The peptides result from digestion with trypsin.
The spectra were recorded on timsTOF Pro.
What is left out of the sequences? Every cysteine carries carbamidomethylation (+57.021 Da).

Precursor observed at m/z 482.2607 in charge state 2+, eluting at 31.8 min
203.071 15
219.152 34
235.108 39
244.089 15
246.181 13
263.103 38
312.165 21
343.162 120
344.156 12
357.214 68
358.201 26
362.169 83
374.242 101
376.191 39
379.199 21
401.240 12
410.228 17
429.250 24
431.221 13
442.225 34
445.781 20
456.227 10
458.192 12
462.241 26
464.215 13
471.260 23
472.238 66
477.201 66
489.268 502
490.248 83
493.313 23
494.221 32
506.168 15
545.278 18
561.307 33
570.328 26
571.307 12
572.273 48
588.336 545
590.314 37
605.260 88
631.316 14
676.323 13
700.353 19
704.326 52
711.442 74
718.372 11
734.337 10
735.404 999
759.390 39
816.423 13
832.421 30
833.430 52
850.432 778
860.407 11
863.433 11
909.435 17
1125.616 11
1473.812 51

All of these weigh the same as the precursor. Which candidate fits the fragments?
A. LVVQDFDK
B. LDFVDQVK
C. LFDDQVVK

Answer: B
b and y ion matches: 2 for A, 7 for B and 4 for C.

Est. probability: 99%
Labelled peaks: y2 = 246.18; y3 = 374.24; y4 = 489.27; y5 = 588.34; y6 = 735.40; y7 = 850.43; b3 = 376.19; y3-NH3 = 357.21; y4-H2O = 471.26; y4-NH3 = 472.24; y5-H2O = 570.33; y5-NH3 = 571.31; y6-NH3 = 718.37; y7-H2O = 832.42; b5-H2O = 572.27; int. DF-CO = 235.11; int. DF = 263.10; int. VDQ = 343.16; int. DFV = 362.17; int. DFVD = 477.20